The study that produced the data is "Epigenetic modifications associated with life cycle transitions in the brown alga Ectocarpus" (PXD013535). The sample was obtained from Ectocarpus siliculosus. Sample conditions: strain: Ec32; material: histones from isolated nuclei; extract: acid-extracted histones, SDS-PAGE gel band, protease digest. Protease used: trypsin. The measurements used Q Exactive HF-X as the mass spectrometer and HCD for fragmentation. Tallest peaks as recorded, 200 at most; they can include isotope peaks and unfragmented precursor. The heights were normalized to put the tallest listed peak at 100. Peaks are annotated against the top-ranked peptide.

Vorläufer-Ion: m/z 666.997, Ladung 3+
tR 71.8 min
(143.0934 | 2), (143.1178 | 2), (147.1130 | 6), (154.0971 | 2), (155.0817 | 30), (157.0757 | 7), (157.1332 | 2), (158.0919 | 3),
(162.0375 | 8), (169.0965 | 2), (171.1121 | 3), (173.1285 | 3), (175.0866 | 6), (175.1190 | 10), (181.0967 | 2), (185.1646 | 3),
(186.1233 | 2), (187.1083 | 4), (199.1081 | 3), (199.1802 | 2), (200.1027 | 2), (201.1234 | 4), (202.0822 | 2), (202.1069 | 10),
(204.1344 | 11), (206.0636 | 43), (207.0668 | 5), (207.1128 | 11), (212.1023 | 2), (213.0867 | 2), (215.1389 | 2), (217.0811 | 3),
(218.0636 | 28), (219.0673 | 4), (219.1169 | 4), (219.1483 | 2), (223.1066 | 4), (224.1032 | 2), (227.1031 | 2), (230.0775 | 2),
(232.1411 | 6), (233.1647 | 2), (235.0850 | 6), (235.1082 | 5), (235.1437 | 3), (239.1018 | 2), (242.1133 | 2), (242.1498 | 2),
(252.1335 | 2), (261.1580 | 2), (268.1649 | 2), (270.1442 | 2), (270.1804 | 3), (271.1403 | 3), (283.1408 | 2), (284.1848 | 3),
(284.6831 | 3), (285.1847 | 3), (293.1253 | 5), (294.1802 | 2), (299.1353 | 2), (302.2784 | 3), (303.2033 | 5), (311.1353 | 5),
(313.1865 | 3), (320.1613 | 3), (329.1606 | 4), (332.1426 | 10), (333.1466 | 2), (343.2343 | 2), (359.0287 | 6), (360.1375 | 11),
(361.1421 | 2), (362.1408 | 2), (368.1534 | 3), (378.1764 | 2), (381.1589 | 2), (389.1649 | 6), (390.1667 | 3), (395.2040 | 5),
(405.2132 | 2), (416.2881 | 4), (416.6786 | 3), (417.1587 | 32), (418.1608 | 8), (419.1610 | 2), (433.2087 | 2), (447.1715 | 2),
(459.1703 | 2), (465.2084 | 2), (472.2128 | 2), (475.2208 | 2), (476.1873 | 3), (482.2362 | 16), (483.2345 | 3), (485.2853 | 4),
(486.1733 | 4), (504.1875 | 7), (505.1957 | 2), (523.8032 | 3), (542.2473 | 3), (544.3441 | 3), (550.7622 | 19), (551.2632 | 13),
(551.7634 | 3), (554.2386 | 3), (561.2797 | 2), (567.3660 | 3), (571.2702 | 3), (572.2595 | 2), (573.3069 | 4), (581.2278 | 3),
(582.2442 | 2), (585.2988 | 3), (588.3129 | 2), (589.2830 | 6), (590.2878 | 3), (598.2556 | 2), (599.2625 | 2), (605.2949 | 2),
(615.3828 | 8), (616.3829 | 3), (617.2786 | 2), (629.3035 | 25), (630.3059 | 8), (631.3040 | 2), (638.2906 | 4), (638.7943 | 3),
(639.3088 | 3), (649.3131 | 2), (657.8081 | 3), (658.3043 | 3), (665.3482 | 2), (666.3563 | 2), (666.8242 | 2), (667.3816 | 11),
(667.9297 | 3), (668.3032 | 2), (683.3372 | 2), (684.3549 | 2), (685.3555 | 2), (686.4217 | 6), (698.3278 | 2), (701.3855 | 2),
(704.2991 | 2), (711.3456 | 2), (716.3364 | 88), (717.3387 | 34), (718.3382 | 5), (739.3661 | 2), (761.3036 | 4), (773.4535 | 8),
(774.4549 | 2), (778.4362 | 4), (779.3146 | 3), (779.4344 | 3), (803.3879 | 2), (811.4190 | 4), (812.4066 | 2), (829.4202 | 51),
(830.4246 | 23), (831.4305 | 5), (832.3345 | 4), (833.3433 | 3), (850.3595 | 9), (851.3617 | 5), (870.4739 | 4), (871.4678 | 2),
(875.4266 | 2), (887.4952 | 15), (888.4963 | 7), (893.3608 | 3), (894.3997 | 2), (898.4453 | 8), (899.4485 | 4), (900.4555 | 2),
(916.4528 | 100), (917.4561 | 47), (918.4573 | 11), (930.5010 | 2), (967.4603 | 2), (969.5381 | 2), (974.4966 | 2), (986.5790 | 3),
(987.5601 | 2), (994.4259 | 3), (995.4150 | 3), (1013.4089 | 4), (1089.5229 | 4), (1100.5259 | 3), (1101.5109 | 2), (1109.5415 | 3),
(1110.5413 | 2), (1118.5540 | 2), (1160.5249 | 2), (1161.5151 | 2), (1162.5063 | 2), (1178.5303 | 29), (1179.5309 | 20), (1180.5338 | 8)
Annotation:
ion	m/z
y(1) +K	147.1130
y(2) +G	204.1344
y(3) +V	303.2033
y(4) +L	416.2881
y(5) +Q	544.3441
y(6) +A	615.3828
y(7) +A	686.4217
y(8) +S	773.4535
y(9) +N	887.4952
b(2) +YA	235.1082
b(8)	779.3146
b(9) +A	850.3595
y(2)-18	186.1233
y(2)-17	187.1083
y(9)-17	870.4739
y(10)-17	969.5381
b(10)-18	995.4150
a(2)	207.1128
y(6) isotope	616.3829
y(8) isotope	774.4549
b(9) isotope	851.3617
y(9) isotope	888.4963
ID: YAN[+0.9840]SGSPTAYVNSAAQLVGK
Assignment confidence: 85%
Other contenders: anything else - 15%
PTMs: deamidation on N3; Theoretical neutral mass: 1997.9694 Da; Matched intensity: 10%; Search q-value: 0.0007; Protein: Uncharacterized protein (Esi_0283_0013, D8LK88); Protein positions: 853-872; Taxon: Ectocarpus siliculosus; Measured neutral mass: 1997.969 Da; Order taken from the database: Y1-A2, N3-T8, Y10-V11